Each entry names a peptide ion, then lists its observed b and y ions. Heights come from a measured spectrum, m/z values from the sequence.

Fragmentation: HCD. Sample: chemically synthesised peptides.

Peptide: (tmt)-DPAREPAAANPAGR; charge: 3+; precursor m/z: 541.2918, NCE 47
175.1190; 39 "y1+"
200.6188; 3 "y4++"
232.1404; 8 "y2+"
303.1775; 5 "y3+"
335.1977; 20 "b4++"
345.1971; 100 "b1+"
399.7190; 5 "b5++"
400.2303; 30 "y4+"
412.7223; 1 "y9++"
442.2499; 14 "b2+"
448.2454; 2 "b6++"
483.7639; 7 "b7++"
513.2870; 15 "b3+"
514.2732; 9 "y5+"
519.2825; 14 "b8++"
554.8011; 13 "b9++"
555.2941; 9 "y11++"
585.3104; 9 "y6+"
611.8225; 19 "b10++"
639.3391; 25 "y13++"
656.3475; 9 "y7+"
727.3846; 7 "y8+"
824.4373; 23 "y9+"
953.4799; 4 "y10+"

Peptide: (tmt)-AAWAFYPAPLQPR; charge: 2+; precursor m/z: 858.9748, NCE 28
175.1190; 6 "y1+"
272.1717; 34 "y2+"
301.2073; 73 "b1+"
372.2444; 100 "b2+"
400.2303; 8 "y3+"
558.3237; 66 "b3+"
610.3671; 21 "y5+"
629.3608; 67 "b4+"
681.4042; 5 "y6+"
776.4293; 58 "b5+"
778.4570; 93 "y7+"
939.4926; 53 "b6+"
941.5203; 32 "y8+"
1088.5887; 23 "y9+"
1107.5825; 15 "b8+"
1159.6259; 23 "y10+"
1317.7194; 2 "b10+"
1345.7052; 12 "y11+"
1416.7423; 9 "y12+"
1445.7778; 3 "b11+"

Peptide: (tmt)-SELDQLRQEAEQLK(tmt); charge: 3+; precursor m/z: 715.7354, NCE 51
317.2022; 26 "b1+"
376.2757; 40 "y1+"
446.2448; 66 "b2+"
489.3598; 16 "y2+"
536.3034; 2 "b7++"
559.3289; 29 "b3+"
617.4184; 6 "y3+"
664.8540; 3 "b9++"
674.3558; 100 "b4+"
700.3726; 1 "b10++"
746.4610; 3 "y4+"
802.4144; 37 "b5+"
817.4981; 3 "y5+"
915.4985; 9 "b6+"
946.5406; 1 "y6+"
1074.5992; 2 "y7+"

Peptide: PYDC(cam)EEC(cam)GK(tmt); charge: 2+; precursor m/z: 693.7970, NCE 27
261.1234; 44 "b2+"
376.1503; 61 "b3+"
376.2757; 20 "y1+"
433.2972; 77 "y2+"
536.1810; 18 "b4+"
593.3278; 100 "y3+"
645.2706; 15 "y8++"
665.2236; 34 "b5+"
722.3704; 78 "y4+"
794.2662; 27 "b6+"
851.4130; 41 "y5+"
1011.4437; 48 "y6+"
1126.4706; 73 "y7+"
1289.5339; 19 "y8+"